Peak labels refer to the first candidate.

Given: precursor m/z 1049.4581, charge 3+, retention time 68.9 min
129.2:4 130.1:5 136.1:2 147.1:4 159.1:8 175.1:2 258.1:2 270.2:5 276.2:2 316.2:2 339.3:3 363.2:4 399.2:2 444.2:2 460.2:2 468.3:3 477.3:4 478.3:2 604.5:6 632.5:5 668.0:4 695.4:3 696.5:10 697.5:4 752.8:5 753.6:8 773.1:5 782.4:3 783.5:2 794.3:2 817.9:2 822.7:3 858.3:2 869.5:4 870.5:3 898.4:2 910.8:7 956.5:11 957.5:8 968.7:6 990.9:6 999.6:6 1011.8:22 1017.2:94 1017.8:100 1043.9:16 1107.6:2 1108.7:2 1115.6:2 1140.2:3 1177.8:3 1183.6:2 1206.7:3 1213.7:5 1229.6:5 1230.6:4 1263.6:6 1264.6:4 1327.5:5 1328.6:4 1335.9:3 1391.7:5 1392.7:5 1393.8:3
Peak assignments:
| m/z | ion |
|---|---|
| 147.1 | y1 +K |
| 276.2 | y2 +E |
| 363.2 | y3 +S |
| 477.3 | y4 +N |
| 695.4 | y6 +AF |
| 782.4 | y7 +S |
| 956.5 | y9 +SS |
| 1206.7 | y11 +HL |
| 1263.6 | y12 +G |
| 632.5 | y12^2 |
| 668.0 | y13^2 +A |
| 1391.7 | y14 +G |
| 696.5 | y14^2 |
| 270.2 | b2 +RL |
| 794.3 | b6 |
| 1327.5 | b11 |
| 130.1 | y1-NH3 |
| 460.2 | y4-NH3 |
| 339.3 | b3-H3PO4 |
| 468.3 | b4-H3PO4 |
| 999.6 | b9-H3PO4 |
| 1229.6 | b11-H3PO4 |
| 773.1 | b13-H3PO4^2 |
| 1177.8 | b22-H3PO4^2 |
| 1017.2 | precursor-H3PO4^3 |
| 159.1 | W immonium |
| 478.3 | y4 13C |
| 957.5 | y9 13C |
| 1230.6 | b11-H3PO4 13C |
| 1264.6 | y12 13C |
| 1328.6 | b11 13C |
Rank 1: RLS(+79.97)ENNCSLDDWEIGAGHLSSSAFNSEK (0.85) or RLSENNCS(+79.97)LDDWEIGAGHLSSSAFNSEK (0.10)
Formula: C128H197N38O51PS | Precursor error: +2.4 ppm | Protein match: LIM domain and actin-binding protein 1 (Lima1, Q9ERG0) | Species: Mus musculus | Stretches of unproven order: R1-L2, S3-N6, C7-D11, W12-I14, H18-L19, A23-F24

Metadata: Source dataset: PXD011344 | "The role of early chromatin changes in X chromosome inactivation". Sampled organism(s): Mus musculus. Cleavage enzyme: trypsin. Fragmentation was carried out by HCD, with Orbitrap Fusion as the instrument. Low-resolution MS/MS; allow 0.5 m/z on fragment masses.